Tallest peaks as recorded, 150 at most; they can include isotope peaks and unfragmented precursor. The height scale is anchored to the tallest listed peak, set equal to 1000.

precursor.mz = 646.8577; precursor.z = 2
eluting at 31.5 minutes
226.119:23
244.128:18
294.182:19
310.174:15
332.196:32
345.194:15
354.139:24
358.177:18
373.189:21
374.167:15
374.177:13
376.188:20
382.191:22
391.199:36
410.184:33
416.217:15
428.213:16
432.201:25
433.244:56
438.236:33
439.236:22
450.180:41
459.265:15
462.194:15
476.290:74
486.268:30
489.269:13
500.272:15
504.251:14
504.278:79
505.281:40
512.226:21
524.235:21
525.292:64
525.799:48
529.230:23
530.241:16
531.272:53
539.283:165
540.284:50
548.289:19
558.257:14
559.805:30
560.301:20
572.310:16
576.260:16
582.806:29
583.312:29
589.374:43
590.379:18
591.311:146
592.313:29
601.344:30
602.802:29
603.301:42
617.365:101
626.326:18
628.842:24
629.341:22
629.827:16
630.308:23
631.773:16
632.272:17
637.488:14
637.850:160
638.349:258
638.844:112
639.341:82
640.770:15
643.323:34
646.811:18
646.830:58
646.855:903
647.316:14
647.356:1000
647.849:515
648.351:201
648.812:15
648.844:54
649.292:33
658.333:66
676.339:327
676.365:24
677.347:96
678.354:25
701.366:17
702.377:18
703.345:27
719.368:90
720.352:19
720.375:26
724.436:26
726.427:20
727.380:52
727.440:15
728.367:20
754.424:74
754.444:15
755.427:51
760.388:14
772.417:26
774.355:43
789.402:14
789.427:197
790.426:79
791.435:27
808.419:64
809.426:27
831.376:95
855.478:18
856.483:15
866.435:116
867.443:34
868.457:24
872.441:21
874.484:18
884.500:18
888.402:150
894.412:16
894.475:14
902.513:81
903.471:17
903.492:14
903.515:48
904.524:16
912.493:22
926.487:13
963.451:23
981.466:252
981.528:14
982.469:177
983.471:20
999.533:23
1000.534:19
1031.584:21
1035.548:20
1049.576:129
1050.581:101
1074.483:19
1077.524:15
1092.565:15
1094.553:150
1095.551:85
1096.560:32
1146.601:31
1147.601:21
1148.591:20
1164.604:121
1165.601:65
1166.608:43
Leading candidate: KDFLLHTGSFK - 99%
Molecular formula: C61H93N15O16 | Error: +6.5 ppm
Labelled peaks: 647.356 (precursor²⁺ isotope), 646.855 (precursor²⁺), 676.339 (y(6)), 638.349 (precursor-NH3²⁺), 789.427 (y(7)), 539.283 (y(5)), 637.850 (precursor-H2O²⁺), 1049.576 (y(9)), 1164.604 (y(10)), 617.365 (b(5)), 1050.581 (y(9) isotope), 677.347 (y(6) isotope), 902.513 (y(8)), 504.278 (b(4)), 790.426 (y(7) isotope), 754.424 (b(6)), 476.290 (a(4)), 658.333 (y(6)-H2O), 1165.601 (y(10) isotope), 525.292 (y(9)²⁺), 755.427 (b(6) isotope), 540.284 (y(5) isotope), 903.515 (y(8) isotope), 525.799 (y(9)²⁺ isotope), 1166.608 (y(10) 2nd isotope), 589.374 (a(5)), 505.281 (b(4) isotope), 391.199 (b(3)), 438.236 (y(4)), 1146.601 (b(10)), 486.268 (b(4)-H2O), 582.806 (y(10)²⁺), 583.312 (y(10)²⁺ isotope), 791.435 (y(7) 2nd isotope), 678.354 (y(6) 2nd isotope), 226.119 (b(2)-H2O), 999.533 (b(9)), 912.493 (b(8)), 1147.601 (b(10) isotope), 373.189 (b(3)-H2O), 1031.584 (y(9)-H2O), 726.427 (a(6)), 376.188 (DFL internal), 1000.534 (b(9) isotope), 294.182 (y(2)), 590.379 (a(5) isotope), 884.500 (y(8)-H2O), 855.478 (b(7)), 244.128 (b(2)), 904.524 (y(8) 2nd isotope), 374.167 (b(3)-NH3), 500.272 (b(9)²⁺), 856.483 (b(7) isotope), 894.475 (b(8)-H2O), 981.528 (b(9)-H2O), 489.269 (DFLL internal)

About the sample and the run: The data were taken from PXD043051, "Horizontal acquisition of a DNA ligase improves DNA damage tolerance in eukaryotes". The sample was prepared from Adineta vaga. Proteins were digested with trypsin. Instrument of acquisition: timsTOF Pro.